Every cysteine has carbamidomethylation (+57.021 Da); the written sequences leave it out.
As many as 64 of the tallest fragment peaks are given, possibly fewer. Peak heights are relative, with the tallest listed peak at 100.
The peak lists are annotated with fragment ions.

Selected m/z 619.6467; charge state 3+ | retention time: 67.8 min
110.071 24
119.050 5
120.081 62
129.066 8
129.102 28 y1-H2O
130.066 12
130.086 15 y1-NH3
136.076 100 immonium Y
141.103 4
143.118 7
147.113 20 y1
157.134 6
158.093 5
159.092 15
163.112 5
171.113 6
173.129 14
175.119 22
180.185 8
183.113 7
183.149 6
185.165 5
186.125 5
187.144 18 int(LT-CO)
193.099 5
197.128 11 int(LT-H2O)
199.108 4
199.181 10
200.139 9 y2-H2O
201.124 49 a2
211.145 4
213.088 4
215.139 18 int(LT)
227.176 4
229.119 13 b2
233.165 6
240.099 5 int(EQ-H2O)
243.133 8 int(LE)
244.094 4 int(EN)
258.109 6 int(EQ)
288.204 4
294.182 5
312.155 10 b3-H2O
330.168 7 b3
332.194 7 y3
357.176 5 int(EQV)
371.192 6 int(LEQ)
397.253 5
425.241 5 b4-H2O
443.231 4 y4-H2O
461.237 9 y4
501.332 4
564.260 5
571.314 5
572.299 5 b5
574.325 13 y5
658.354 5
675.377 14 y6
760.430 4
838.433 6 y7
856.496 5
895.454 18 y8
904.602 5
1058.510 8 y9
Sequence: DLTLEQVYGYTLENAK, very high, 99%
Modified residues: none; Cleavages seen: 11 of 15; Residues the ladder does not order: D1-L2, L4-E5, Q6-V7, N14-A15

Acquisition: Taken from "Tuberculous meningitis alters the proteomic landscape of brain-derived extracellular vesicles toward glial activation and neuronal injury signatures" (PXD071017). Sample: Oryctolagus cuniculus. Recorded for this sample: material: brain-derived extracellular vesicles. Proteins were cut into peptides with trypsin. Spectra were acquired on Orbitrap Exploris 240.